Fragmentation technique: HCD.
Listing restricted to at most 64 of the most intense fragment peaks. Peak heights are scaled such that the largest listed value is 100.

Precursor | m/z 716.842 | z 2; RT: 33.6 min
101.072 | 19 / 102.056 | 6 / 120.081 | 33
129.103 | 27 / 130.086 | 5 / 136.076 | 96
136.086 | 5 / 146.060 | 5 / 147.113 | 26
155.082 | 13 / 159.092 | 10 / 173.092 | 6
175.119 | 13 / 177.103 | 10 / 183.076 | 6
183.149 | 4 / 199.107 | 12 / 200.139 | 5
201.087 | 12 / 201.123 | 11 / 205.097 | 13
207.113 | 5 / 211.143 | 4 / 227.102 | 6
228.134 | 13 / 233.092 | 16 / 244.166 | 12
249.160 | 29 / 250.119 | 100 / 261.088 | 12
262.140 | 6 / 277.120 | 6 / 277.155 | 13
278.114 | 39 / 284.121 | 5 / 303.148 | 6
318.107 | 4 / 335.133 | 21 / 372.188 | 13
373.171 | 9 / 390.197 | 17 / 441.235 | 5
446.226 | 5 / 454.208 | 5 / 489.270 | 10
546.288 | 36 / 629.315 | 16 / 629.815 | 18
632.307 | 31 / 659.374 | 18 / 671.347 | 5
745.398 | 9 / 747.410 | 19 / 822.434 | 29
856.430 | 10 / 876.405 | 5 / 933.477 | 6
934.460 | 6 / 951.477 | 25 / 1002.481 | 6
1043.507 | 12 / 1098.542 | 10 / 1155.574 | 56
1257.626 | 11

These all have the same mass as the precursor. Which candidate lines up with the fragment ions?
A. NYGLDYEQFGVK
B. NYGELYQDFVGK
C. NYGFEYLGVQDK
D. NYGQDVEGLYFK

(C)
Matched b and y ions per candidate: 5 for A, 6 for B, 12 for C and 5 for D.

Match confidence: high
Marked peaks: {"imm Q": 101.07, "imm E": 102.06, "imm F": 120.08, "y1-H2O": 129.10, "y1-NH3": 130.09, "imm Y": 136.08, "y1": 147.11, "internal-GF-CO": 177.10, "internal-VQ-CO": 200.14, "internal-GF": 205.10, "internal-VQ": 228.13, "internal-YL-CO": 249.16, "a2": 250.12, "b2-NH3": 261.09, "y2": 262.14, "internal-FE": 277.12, "internal-YL": 277.16, "b2": 278.11, "b3-NH3": 318.11, "b3": 335.13, "y3-H2O": 372.19, "y3-NH3": 373.17, "y3": 390.20, "y4": 489.27, "y5": 546.29, "y6": 659.37, "y7": 822.43, "y8-H2O": 933.48, "y8-NH3": 934.46, "y8": 951.48, "y9": 1098.54, "y10": 1155.57}